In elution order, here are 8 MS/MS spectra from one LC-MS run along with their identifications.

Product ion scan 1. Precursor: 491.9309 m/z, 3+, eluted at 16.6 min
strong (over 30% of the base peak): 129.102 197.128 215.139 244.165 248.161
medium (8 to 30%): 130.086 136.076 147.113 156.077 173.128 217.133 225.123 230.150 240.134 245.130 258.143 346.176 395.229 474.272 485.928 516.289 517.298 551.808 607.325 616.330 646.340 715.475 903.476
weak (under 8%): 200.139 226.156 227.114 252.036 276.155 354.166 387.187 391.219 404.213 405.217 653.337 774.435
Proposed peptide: ELEAKEKEIQEK (very high, 99%)
Assigned peaks:
ion	m/z
y1-H2O+	129.102
y1-NH3+	130.086
y1+	147.113
a2+	215.139
b2-H2O+	225.123
y2-H2O+	258.143
y2+	276.155
b3-H2O+	354.166
y3-NH3+	387.187
y3+	404.213
precursor-H2O+++	485.928
y8++	516.289
y4+	517.298
y9++	551.808
y10-H2O++	607.325
y10++	616.330
y5+	646.340
y6+	774.435
y7+	903.476

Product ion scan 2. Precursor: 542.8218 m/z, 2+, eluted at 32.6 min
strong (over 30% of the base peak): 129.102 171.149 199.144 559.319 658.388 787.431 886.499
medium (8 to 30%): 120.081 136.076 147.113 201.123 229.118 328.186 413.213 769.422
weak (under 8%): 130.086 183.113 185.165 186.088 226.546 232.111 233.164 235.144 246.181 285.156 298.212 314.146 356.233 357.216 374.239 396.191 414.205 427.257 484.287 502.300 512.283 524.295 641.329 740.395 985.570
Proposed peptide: VVVEVGQQVK (very high, 99%)
Assigned peaks:
ion	m/z
y1-H2O+	129.102
y1-NH3+	130.086
y1+	147.113
a2+	171.149
internal GQ	186.088
b2+	199.144
internal VE-CO	201.123
internal VE	229.118
y2+	246.181
internal VGQ	285.156
b3+	298.212
internal GQQ	314.146
internal VVE	328.186
y3-NH3+	357.216
y3+	374.239
internal VGQQ	413.213
b4+	427.257
y9-H2O++	484.287
y4+	502.300
y5+	559.319
y6+	658.388
y7-H2O+	769.422
y7+	787.431
y8+	886.499
y9+	985.570

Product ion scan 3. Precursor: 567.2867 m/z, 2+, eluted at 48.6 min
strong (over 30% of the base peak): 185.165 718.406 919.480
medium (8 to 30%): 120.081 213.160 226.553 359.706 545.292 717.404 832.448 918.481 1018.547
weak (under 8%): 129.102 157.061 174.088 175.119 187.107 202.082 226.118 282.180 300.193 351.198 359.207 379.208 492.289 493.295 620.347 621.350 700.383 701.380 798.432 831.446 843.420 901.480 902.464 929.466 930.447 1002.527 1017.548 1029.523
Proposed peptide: MGFGPVPATEK (high, 90%)
Assigned peaks:
ion	m/z
immonium F	120.081
y1-H2O+	129.102
y5+	545.292
y8+	798.432
y10+	1002.527
Another precursor seems to contribute: IVSNPQLGFR, charge 2, m/z 565.82; its peaks: y1+ 175.119, b2+ 213.160, b3+ 300.193, y3+ 379.208, y4+ 492.289, y5+ 620.347, y6+ 717.404, y7+ 831.446, y8+ 918.481, y9+ 1017.548

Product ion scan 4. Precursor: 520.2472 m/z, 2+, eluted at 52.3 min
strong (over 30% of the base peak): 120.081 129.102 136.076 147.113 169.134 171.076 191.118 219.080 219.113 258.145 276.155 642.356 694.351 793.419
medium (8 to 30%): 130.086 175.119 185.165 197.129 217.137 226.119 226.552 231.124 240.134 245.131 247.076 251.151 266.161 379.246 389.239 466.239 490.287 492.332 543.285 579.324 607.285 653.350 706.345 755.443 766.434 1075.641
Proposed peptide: DMVDIYQR (very high, 99%)
Assigned peaks:
ion	m/z
immonium Y	136.076
y1+	175.119
a2+	219.080
b2+	247.076
y3+	466.239
y4+	579.324
y5+	694.351
y6+	793.419

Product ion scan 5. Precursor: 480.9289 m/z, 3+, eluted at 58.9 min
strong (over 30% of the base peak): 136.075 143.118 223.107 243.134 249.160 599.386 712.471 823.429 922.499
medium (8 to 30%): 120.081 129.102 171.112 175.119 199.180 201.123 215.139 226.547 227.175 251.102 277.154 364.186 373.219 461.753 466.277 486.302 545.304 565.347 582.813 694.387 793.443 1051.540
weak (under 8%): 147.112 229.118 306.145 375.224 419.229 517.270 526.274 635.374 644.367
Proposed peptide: YILEVEEVYKR (very high, 99%)
Assigned peaks:
ion	m/z
immonium Y	136.075
y1+	175.119
internal IL-CO	199.180
internal EV-CO	201.123
internal LE-CO	215.139
internal IL	227.175
internal EV	229.118
internal LE	243.134
a2+	249.160
b2+	277.154
y7++	461.753
y3+	466.277
y8-H2O++	517.270
y8++	526.274
y4+	565.347
y9++	582.813
y5+	694.387
y6+	823.429
y7+	922.499
y8+	1051.540

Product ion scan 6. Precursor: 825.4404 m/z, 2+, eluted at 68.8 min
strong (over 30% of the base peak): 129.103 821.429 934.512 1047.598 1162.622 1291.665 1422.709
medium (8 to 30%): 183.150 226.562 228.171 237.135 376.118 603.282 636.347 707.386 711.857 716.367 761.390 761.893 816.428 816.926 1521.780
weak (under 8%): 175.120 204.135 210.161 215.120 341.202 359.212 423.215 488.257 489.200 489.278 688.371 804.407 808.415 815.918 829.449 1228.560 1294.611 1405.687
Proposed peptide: KVMEDILNAFREGK (very high, 99%)
Assigned peaks:
ion	m/z
y1-H2O+	129.103
y2+	204.135
b2-H2O+	210.161
b2+	228.171
b3-H2O+	341.202
b3+	359.212
internal MED	376.118
b4+	488.257
internal MEDI	489.200
y4+	489.278
b5+	603.282
y5+	636.347
a6+	688.371
y6+	707.386
y12++	711.857
b6+	716.367
y13++	761.390
y13++ iso1	761.893
y7-NH3+	804.407
precursor-H2O++	816.428
precursor-NH3++	816.926
y7+	821.429
b7+	829.449
y8+	934.512
y9+	1047.598
y10+	1162.622
y11+	1291.665
y12-NH3+	1405.687
y12+	1422.709
y13+	1521.780

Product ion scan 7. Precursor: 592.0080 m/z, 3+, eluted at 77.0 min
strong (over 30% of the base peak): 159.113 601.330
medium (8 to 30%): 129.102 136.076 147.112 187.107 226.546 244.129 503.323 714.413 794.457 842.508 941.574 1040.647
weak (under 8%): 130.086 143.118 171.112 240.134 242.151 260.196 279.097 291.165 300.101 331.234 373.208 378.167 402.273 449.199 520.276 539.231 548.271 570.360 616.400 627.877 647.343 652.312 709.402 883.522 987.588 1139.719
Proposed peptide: SVGLYDVVVKLPGGVSGK (very high, 99%)
Assigned peaks:
ion	m/z
y1-H2O+	129.102
y1-NH3+	130.086
immonium Y	136.076
internal GL-CO	143.118
y1+	147.112
a2+	159.113
internal GL	171.112
b2+	187.107
b3+	244.129
internal YD	279.097
y3+	291.165
y4-NH3+	373.208
internal YDV	378.167
internal GLYD	449.199
b5+	520.276
y12++	570.360
y7+	601.330
y13++	627.877
y14++	709.402
y8+	714.413
y16++	794.457
y9+	842.508
y10+	941.574
y11+	1040.647
y12+	1139.719

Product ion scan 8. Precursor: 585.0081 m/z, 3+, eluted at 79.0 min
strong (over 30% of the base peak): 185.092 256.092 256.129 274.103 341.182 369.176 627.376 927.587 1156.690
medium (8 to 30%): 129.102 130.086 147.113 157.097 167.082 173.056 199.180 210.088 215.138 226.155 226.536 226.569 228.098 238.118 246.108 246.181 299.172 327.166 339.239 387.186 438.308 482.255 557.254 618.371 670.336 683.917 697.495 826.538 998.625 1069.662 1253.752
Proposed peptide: DGTLIPSAATEIPKLVK (very high, 99%)
Assigned peaks:
ion	m/z
y1-H2O+	129.102
y1-NH3+	130.086
y1+	147.113
internal PS-CO	157.097
internal PS-H2O	167.082
b2+	173.056
internal PS	185.092
internal TL	215.138
internal PK	226.155
internal PSA-H2O	238.118
a3+	246.108
y2+	246.181
b3-H2O+	256.092
internal PSA	256.129
b3+	274.103
internal PSAA	327.166
internal IPK	339.239
b4-H2O+	369.176
b4+	387.186
internal PKLV	438.308
internal PSAATE	557.254
y12-H2O++	618.371
y12++	627.376
y13++	683.917
y6+	697.495
y7+	826.538
y8+	927.587
y9+	998.625
y10+	1069.662
y11+	1156.690
y12+	1253.752

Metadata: Sample from Fervidobacterium pennivorans DSM 9078. Proteins were extracted by bead-beating, briefly run into SDS-PAGE as a single band, alkylated and digested with trypsin. Peptides were analysed on an Orbitrap Exploris 480 in data-dependent mode and quantified by spectral counting. Sample details: strain: DSM 9078; genome: CP003260. Enzyme used for proteolysis: trypsin. Instrument used: Orbitrap Exploris 480.